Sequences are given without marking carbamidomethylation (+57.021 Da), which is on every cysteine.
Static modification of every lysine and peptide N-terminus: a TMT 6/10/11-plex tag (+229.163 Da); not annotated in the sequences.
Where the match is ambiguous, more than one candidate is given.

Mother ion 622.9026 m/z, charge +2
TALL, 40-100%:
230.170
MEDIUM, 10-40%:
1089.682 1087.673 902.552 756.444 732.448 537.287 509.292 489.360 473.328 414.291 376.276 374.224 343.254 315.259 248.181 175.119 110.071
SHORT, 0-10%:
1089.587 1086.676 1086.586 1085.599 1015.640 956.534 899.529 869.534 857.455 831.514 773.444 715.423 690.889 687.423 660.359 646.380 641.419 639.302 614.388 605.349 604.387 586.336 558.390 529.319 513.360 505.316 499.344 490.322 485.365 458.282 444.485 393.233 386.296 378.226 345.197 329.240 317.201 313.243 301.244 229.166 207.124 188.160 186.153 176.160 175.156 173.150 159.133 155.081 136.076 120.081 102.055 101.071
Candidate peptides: {"LAVQDLK": "99%"}
Intensity explained: 51%
Backbone bonds with an ion: 6 of 6
Measured neutral mass: 1243.791 Da
Order not shown by the fragments: none
Peak labels:
mz,ion
376.276,y1+
489.360,y2+
604.387,y3+
732.448,y4+
831.514,y5+
902.552,y6+
343.254,b1+
414.291,b2+
513.360,b3+
641.419,b4+
756.444,b5+
869.534,b6+
715.423,y4-NH3+
315.259,a1+
386.296,a2+
485.365,a3+
614.388,p-NH3++
101.071,immonium Q
230.170,cleaved tag

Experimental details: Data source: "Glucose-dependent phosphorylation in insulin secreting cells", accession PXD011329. The sample comes from Rattus norvegicus. Sample conditions: strain: INS-1E; material: cell lysate; medium: Krebs-Ringer bicarbonate HEPES buffer; multiplexed conditions: high glucose 16.7 mM and low glucose 2.5 mM at 5, 30 and 60 min. Digested with trypsin. Data acquired on LTQ Orbitrap Elite.